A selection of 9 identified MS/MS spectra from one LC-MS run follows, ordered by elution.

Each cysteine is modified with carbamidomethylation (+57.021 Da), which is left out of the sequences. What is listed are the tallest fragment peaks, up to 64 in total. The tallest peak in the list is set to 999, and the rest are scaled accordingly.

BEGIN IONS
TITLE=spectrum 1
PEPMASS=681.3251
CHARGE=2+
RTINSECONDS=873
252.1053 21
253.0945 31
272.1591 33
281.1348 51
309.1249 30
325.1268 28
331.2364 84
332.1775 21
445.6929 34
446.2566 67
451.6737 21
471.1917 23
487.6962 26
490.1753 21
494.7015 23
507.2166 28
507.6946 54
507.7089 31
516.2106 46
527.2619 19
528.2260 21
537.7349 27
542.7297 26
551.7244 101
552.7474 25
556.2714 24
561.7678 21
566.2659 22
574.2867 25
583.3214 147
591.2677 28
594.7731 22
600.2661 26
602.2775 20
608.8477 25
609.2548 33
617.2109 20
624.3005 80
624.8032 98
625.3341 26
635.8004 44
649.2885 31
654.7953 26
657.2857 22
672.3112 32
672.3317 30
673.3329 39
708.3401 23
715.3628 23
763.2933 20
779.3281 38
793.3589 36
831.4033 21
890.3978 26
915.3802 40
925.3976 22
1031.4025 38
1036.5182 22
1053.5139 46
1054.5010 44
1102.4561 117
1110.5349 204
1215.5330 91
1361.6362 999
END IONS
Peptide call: GGHGPQNMHDAIK
Estimated probability: 0.99
Protein's organism: Caulobacter vibrioides; Precursor neutral mass: 1360.636 Da
Annotated peaks: 1361.6362 is precursor+; 1110.5349 is y(10)+; 583.3214 is y(5)+; 1102.4561 is b(11)+; 551.7244 is b(11)++; 624.8032 is y(11)++ iso1; 1215.5330 is b(12)+; 331.2364 is y(3)+; 624.3005 is y(11)++; 446.2566 is y(4)+; 507.6946 is b(10)-NH3++; 281.1348 is a(4)+; 516.2106 is b(10)++; 1053.5139 is y(9)+; 779.3281 is b(8)+; 1031.4025 is b(10)+; 672.3112 is precursor-H2O++; 309.1249 is b(4)+; 542.7297 is b(11)-H2O++; 252.1053 is b(3)+; 527.2619 is y(9)++

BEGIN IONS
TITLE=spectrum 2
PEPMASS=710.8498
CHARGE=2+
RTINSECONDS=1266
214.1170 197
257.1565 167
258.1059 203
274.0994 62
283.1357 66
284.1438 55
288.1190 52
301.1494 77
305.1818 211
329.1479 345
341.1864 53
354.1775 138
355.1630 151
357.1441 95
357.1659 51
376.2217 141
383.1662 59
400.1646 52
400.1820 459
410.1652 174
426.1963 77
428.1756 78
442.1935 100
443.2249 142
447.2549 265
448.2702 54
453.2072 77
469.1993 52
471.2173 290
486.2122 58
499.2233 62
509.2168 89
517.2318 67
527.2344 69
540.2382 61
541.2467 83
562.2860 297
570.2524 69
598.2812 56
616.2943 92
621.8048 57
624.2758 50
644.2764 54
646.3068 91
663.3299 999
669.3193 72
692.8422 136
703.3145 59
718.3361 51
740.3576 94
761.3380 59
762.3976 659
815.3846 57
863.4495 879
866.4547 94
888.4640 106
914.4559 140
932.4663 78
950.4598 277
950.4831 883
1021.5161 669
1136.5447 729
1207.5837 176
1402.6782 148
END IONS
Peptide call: AAAADASTVTDAASAK
Estimated probability: 0.99
Protein's organism: Caulobacter vibrioides; Precursor neutral mass: 1419.685 Da
Annotated peaks: 663.3299 is y(7)+; 950.4831 is y(10)+; 863.4495 is y(9)+; 1136.5447 is y(12)+; 1021.5161 is y(11)+; 762.3976 is y(8)+; 400.1820 is b(5)+; 329.1479 is internal AAAD; 562.2860 is y(6)+; 471.2173 is b(6)+; 447.2549 is y(5)+; 305.1818 is y(3)+; 258.1059 is internal AAD; 214.1170 is b(3)+; 1207.5837 is y(13)+; 443.2249 is a(6)+; 376.2217 is y(4)+; 740.3576 is b(9)-H2O+; 646.3068 is y(7)-NH3+; 932.4663 is y(10)-H2O+; 301.1494 is internal AASA; 453.2072 is b(6)-H2O+; 540.2382 is b(7)-H2O+; 288.1190 is internal TDA

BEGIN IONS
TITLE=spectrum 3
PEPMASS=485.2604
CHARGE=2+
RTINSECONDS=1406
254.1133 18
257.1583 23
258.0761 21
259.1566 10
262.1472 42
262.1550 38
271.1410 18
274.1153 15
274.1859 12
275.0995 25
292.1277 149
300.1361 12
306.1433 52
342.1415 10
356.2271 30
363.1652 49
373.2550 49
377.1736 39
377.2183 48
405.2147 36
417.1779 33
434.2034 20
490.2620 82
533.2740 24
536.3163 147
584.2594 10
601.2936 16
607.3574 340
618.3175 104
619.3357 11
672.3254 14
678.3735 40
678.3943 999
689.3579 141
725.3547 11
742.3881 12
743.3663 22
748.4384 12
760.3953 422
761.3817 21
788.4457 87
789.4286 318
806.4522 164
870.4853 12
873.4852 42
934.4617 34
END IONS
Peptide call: YQAAYVVR
Estimated probability: 0.99
Protein's organism: Caulobacter vibrioides; Precursor neutral mass: 968.506 Da
Annotated peaks: 678.3943 is y(6)+; 607.3574 is y(5)+; 789.4286 is y(7)-NH3+; 806.4522 is y(7)+; 292.1277 is b(2)+; 536.3163 is y(4)+; 306.1433 is internal AAY; 363.1652 is b(3)+; 373.2550 is y(3)+; 405.2147 is internal AAYV; 417.1779 is b(4)-NH3+; 356.2271 is y(3)-NH3+; 275.0995 is b(2)-NH3+; 257.1583 is y(2)-NH3+; 434.2034 is b(4)+; 271.1410 is internal QAA; 274.1153 is b(2)-H2O+; 274.1859 is y(2)+

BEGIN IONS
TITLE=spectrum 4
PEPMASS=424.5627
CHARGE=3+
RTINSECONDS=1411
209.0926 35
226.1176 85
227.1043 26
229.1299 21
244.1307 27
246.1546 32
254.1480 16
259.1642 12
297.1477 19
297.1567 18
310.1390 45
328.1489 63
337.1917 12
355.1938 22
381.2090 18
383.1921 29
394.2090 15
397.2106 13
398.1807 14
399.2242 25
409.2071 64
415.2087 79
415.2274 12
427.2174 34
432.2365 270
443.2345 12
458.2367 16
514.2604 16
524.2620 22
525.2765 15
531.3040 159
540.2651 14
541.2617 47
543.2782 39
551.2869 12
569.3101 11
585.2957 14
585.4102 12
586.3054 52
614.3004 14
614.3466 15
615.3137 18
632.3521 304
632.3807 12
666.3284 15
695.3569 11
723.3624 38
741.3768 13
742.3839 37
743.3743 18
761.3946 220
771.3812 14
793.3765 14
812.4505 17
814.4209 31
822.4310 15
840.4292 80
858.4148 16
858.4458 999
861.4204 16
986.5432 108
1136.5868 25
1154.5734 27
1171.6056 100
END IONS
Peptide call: VADKPETVWAR
Estimated probability: 0.99
Protein's organism: Caulobacter vibrioides; Precursor neutral mass: 1270.666 Da
Annotated peaks: 858.4458 is y(7)+; 632.3521 is y(5)+; 432.2365 is y(3)+; 761.3946 is y(6)+; 531.3040 is y(4)+; 986.5432 is y(8)+; 840.4292 is y(7)-H2O+; 415.2087 is y(3)-NH3+; 328.1489 is internal PET; 310.1390 is internal PET-H2O; 723.3624 is b(7)-H2O+; 209.0926 is internal PE-H2O; 427.2174 is internal PETV; 246.1546 is y(2)+; 244.1307 is internal DK; 227.1043 is internal PE; 229.1299 is y(2)-NH3+; 458.2367 is internal TVWA; 822.4310 is b(8)-H2O+; 614.3466 is y(5)-H2O+; 741.3768 is b(7)+; 397.2106 is b(4)-NH3+; 551.2869 is y(9)++

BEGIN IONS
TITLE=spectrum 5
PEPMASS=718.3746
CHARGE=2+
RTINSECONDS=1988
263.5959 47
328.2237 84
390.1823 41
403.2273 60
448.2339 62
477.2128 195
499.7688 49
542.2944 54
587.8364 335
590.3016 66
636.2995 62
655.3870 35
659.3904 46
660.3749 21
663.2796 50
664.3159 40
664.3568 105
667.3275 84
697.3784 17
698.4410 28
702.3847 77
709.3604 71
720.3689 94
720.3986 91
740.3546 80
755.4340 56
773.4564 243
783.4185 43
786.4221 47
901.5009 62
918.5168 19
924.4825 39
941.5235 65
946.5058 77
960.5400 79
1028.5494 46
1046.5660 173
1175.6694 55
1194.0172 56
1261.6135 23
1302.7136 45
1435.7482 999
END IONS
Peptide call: TCKSWLTEAALR
Estimated probability: 0.99
Protein's organism: Caulobacter vibrioides; Precursor neutral mass: 1434.735 Da
Annotated peaks: 1435.7482 is precursor+; 587.8364 is y(10)++; 773.4564 is y(7)+; 477.2128 is b(4)+; 1046.5660 is y(9)+; 709.3604 is precursor-H2O++; 941.5235 is y(8)-H2O+; 755.4340 is y(7)-H2O+; 542.2944 is y(5)-NH3+; 1028.5494 is y(9)-H2O+; 390.1823 is b(3)+; 1261.6135 is b(11)+; 660.3749 is y(6)+

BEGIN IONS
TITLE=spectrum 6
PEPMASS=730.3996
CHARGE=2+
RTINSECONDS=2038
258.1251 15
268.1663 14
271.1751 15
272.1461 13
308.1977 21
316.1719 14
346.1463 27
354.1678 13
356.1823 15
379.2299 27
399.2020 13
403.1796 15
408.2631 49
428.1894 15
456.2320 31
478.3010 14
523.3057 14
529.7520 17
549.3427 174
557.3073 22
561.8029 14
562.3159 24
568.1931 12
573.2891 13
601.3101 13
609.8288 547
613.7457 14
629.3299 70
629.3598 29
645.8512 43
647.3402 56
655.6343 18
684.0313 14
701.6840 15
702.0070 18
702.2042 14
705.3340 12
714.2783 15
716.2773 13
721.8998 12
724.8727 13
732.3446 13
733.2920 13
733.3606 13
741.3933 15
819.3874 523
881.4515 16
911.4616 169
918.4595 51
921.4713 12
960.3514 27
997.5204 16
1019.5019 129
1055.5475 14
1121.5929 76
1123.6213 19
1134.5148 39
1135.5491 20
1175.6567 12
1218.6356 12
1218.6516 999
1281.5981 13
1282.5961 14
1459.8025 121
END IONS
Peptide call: LGAPPLPADAGEPVR
Estimated probability: 0.90
Protein's organism: Caulobacter vibrioides; Precursor neutral mass: 1458.785 Da
Annotated peaks: 1218.6516 is y(12)+; 609.8288 is y(12)++; 549.3427 is b(6)+; 911.4616 is y(9)+; 1459.8025 is precursor+; 1121.5929 is y(11)+; 456.2320 is y(9)++; 557.3073 is y(5)+; 308.1977 is internal PPL; 601.3101 is y(12)-NH3++

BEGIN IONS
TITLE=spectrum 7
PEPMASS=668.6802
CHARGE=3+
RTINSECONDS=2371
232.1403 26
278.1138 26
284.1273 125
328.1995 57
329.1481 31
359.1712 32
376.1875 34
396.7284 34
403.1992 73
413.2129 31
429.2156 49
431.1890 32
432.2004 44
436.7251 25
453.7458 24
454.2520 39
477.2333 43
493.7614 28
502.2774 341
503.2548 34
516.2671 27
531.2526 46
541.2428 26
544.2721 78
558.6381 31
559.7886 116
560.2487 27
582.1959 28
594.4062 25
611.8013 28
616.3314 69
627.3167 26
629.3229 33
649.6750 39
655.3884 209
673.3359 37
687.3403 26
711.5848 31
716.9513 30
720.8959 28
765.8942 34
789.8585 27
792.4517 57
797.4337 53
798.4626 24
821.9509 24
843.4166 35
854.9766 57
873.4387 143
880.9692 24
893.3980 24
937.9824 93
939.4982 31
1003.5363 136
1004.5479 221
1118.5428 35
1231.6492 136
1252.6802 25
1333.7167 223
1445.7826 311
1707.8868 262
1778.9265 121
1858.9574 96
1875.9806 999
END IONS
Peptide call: GAPADFLTLDPNHPNLVGR
Estimated probability: 0.99
Protein's organism: Caulobacter vibrioides; Precursor neutral mass: 2003.019 Da
Annotated peaks: 1875.9806 is y(17)+; 502.2774 is y(9)++; 1445.7826 is y(13)+; 1707.8868 is y(15)+; 655.3884 is y(6)+; 1003.5363 is y(9)+; 1231.6492 is y(11)+; 1778.9265 is y(16)+; 559.7886 is y(10)++; 1858.9574 is y(17)-NH3+; 616.3314 is y(11)++; 328.1995 is y(6)++; 792.4517 is y(7)+; 477.2333 is internal DFLT; 649.6750 is y(18)+++; 376.1875 is internal DFL; 396.7284 is y(7)++; 493.7614 is y(9)-NH3++; 232.1403 is y(2)+; 541.2428 is b(6)-H2O+; 880.9692 is y(16)-H2O++; 453.7458 is y(8)++

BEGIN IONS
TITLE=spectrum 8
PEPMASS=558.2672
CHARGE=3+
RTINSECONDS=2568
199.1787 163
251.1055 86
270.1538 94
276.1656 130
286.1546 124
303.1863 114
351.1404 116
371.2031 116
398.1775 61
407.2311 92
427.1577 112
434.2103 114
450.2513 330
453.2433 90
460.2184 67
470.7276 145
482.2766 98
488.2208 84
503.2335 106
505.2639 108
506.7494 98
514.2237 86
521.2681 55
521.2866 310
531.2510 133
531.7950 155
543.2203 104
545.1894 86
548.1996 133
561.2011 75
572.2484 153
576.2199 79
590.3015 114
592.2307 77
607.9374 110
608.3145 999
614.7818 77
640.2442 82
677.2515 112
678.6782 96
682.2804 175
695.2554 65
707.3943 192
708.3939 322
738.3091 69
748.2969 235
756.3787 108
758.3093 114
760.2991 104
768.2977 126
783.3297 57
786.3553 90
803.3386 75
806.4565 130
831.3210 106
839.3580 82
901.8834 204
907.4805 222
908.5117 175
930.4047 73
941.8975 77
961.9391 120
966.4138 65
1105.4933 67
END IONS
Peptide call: YDEWTATVVSAFQR
Estimated probability: 0.90
Protein's organism: Caulobacter vibrioides; Precursor neutral mass: 1671.780 Da
Annotated peaks: 608.3145 is y(5)+; 450.2513 is y(3)+; 521.2866 is y(4)+; 748.2969 is b(6)-H2O+; 707.3943 is y(6)+; 531.7950 is y(10)-NH3++; 806.4565 is y(7)+; 286.1546 is y(2)-NH3+; 590.3015 is y(5)-H2O+; 677.2515 is b(5)-H2O+; 251.1055 is a(2)+; 576.2199 is b(4)-H2O+; 460.2184 is internal WTAT; 695.2554 is b(5)+; 966.4138 is b(8)+

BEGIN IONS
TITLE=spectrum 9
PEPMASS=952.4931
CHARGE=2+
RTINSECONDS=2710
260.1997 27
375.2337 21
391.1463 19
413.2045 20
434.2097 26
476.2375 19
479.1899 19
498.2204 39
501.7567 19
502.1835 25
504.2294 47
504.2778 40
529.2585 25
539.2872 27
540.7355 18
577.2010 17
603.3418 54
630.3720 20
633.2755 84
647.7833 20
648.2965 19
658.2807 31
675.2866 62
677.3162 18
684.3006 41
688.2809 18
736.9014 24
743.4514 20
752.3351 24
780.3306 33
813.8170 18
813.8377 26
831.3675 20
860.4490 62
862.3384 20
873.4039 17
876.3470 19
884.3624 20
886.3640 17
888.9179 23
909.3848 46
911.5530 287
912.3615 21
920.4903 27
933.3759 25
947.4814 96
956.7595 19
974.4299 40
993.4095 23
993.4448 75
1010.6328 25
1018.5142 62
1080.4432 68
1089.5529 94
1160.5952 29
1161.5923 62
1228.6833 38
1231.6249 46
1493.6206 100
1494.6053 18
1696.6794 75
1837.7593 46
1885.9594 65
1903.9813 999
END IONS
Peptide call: FGLDGGEAM[+15.9949]VPALEQIIK
Estimated probability: 0.90
Protein's organism: Caulobacter vibrioides; Precursor neutral mass: 1902.972 Da
Annotated peaks: 1903.9813 is precursor+; 911.5530 is y(8)+; 993.4448 is b(10)+; 1228.6833 is y(11)+; 658.2807 is b(7)-H2O+; 260.1997 is y(2)+; 920.4903 is precursor-CH4SO++; 1010.6328 is y(9)+; 630.3720 is y(5)+; 743.4514 is y(6)+; 876.3470 is b(9)-H2O+
Probable co-eluting peptide: ISSSEEFEGNPMADMAAAASQEVELSR (3+, m/z 952.76): 375.2337 is y(3)+; 504.2294 is b(5)+; 504.2778 is y(4)+; 603.3418 is y(5)+; 860.4490 is y(7)+; 909.3848 is b(8)+; 947.4814 is y(8)+; 1018.5142 is y(9)+; 1080.4432 is b(10)+; 1089.5529 is y(10)+; 1231.6249 is y(12)+; 1494.6053 is b(14)+; 1696.6794 is b(16)+

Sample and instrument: Taxon: Caulobacter vibrioides NA1000. The sample: strain: NA1000; material: whole cells. Peptides were produced with trypsin as the protease. MS used: timsTOF Pro.